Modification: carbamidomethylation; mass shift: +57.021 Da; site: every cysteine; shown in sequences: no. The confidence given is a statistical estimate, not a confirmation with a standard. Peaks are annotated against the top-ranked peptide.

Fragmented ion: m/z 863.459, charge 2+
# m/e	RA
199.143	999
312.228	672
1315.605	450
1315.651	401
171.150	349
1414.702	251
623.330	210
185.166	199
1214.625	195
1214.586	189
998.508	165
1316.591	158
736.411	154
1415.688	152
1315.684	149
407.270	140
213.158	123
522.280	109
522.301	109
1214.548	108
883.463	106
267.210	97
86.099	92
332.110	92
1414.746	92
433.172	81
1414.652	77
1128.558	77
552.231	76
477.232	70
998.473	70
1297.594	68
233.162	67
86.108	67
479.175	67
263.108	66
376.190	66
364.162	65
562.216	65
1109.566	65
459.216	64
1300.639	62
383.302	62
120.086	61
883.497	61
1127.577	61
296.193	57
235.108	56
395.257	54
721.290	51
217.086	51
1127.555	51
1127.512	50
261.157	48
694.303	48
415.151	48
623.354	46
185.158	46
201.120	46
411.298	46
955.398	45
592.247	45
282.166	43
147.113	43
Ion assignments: 147.113 y1 +K; 407.270 y3 +FL; 522.301 y4 +D; 623.330 y5 +T; 736.411 y6 +L; 883.497 y7 +F; 998.508 y8 +D; 1127.555 y9 +E; 1214.586 y10 +S; 1315.651 y11 +T; 1414.702 y12 +V; 199.143 b2 +VV; 312.228 b3 +L; 411.298 b4 +V; 1109.566 y9-H2O; 171.150 a2; 383.302 a4; 185.166 int(VL-CO); 213.158 int(VL); 332.110 int(SED); 477.232 int(DFLT); 479.175 int(SEDF)
Proposed peptides:
#1 VVLVTSEDFLTDFLK, 99%
Modified residues: none
Formula: C81H128N16O25
Calculated monoisotopic mass: 1724.9237 Da
Intensity explained: 56%
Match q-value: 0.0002
Species: Helicobacter pylori
Observed mass: 1724.903 Da
Residues whose order the peaks leave open: F13-L14

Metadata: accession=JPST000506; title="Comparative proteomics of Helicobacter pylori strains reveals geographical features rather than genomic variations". Sample conditions: organism: Helicobacter pylori. Proteins were subjected to digestion with trypsin.